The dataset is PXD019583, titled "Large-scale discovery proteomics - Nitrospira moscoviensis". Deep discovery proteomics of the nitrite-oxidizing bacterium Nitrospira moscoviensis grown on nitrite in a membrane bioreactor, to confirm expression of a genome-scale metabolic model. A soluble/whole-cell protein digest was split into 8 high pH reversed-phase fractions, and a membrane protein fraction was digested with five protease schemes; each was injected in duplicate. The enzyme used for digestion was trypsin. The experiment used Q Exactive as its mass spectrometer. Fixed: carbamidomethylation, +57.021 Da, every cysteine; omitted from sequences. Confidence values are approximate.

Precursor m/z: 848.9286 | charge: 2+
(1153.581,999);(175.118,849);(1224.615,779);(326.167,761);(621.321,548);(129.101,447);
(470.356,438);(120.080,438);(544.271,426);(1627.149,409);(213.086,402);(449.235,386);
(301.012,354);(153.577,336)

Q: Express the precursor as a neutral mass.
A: The m/z less the proton mass (1.00728), all multiplied by 2, is 1695.843 Da.

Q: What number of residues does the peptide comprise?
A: Length: 14 residues.

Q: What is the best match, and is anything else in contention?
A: DPLFAYQQLATHHR
Confidence in the match: firm

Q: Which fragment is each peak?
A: 175.118 is y1+, 449.235 is y3+, 621.321 is y5+, 1153.581 is y9+, 1224.615 is y10+, 213.086 is b2+, 326.167 is b3+, 544.271 is b5+, 120.080 is immonium F

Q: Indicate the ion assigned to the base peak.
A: m/z 1153.581 is identified as y9+, representing the last 9 residues (YQQLATHHR), charge 1+.

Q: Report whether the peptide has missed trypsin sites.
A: Zero missed sites.

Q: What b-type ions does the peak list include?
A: b2, b3 and b5.